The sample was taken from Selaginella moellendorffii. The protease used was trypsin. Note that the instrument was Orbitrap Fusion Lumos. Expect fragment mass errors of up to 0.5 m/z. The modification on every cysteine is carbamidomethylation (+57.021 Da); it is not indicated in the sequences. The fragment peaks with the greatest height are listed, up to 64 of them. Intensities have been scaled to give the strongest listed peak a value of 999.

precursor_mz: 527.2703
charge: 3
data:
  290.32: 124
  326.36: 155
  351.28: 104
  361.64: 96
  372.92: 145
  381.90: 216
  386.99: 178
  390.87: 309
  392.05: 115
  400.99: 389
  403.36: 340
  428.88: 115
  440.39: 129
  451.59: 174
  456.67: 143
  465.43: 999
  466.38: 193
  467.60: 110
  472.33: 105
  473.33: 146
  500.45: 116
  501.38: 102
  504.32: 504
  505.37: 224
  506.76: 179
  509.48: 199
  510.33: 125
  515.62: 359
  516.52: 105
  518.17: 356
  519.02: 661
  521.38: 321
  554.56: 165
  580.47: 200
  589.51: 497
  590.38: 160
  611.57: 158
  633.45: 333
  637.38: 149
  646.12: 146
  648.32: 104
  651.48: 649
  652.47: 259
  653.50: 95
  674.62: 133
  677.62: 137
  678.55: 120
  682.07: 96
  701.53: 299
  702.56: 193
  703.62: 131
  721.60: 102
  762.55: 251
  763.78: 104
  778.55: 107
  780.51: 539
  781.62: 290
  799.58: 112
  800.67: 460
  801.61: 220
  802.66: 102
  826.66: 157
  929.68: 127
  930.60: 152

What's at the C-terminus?
Arginine [R].

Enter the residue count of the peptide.
It has 14 residues.

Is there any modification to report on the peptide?
Modifications to report: none.

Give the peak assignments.
290.32 y_2+ +DR | 403.36 y_3+ +I | 504.32 y_4+ +T | 651.48 y_5+ +F | 780.51 y_6+ +E | 390.87 y_6++ | 440.39 y_7++ +V | 701.53 b_7+ | 351.28 b_7++ | 800.67 b_8+ +V | 400.99 b_8++ | 465.43 b_9++ +E | 589.51 b_11++ +FT | 646.12 b_12++ +I | 521.38 p-H2O+++ | 505.37 y_4+ M+1 | 652.47 y_5+ M+1 | 781.62 y_6+ M+1 | 801.61 b_8+ M+1

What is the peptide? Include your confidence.
SLKDGEAVEFTIDR
Conf.: high

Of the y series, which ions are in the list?
y2, y3, y4, y5, y6 and y7.

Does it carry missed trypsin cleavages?
Missed cleavage count: 1; located after K3.

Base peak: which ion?
The signal at m/z 465.43 corresponds to b_9++, namely the first 9 residues (SLKDGEAVE), charge 2+.